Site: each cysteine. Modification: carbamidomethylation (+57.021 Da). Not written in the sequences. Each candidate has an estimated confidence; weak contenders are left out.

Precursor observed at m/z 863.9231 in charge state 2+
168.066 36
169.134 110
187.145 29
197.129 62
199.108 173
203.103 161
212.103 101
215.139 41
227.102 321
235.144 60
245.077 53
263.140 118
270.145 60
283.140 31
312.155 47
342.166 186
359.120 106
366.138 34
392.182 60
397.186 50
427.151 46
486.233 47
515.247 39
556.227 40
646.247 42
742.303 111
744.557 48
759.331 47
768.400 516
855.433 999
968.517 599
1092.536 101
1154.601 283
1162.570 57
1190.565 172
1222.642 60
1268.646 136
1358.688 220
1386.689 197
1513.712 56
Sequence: ITDENWLSPRPASGPS
Certainty: 0.99
Other contenders: none in contention
Modifications: none
Elemental formula: C75H115N21O26
Cleavages seen: 8 of 15
Protein match: Nuclear factor of activated T-cells, cytoplasmic 3 (Nfatc3, P97305)
Location: 249-264
Organism: Mus musculus
Precursor neutral mass: 1725.832 Da
Residues the ladder does not order: I1-T2, D3-E4, P9-R10, P11-G14, P15-S16
Interpreted peaks:
168.066 36 ?
169.134 110 ?
187.145 29 a2
197.129 62 b2-H2O
199.108 173 ?
203.103 161 y2
212.103 101 ?
215.139 41 b2
227.102 321 ?
235.144 60 ?
245.077 53 int DE
263.140 118 ?
270.145 60 ?
283.140 31 ?
312.155 47 b3-H2O
342.166 186 ?
359.120 106 int DEN
366.138 34 ?
392.182 60 ?
397.186 50 ?
427.151 46 ?
486.233 47 ?
515.247 39 y6
556.227 40 b5-NH3
646.247 42 ?
742.303 111 b6-NH3
744.557 48 ?
759.331 47 b6
768.400 516 y8
855.433 999 y9
968.517 599 y10
1092.536 101 ?
1154.601 283 y11
1162.570 57 ?
1190.565 172 ?
1222.642 60 ?
1268.646 136 y12
1358.688 220 ?
1386.689 197 ?
1513.712 56 ?

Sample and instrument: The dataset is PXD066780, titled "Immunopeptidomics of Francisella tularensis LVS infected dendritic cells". Sample preparation did not include digestion with a protease. Measurements were performed with Q Exactive as the instrument.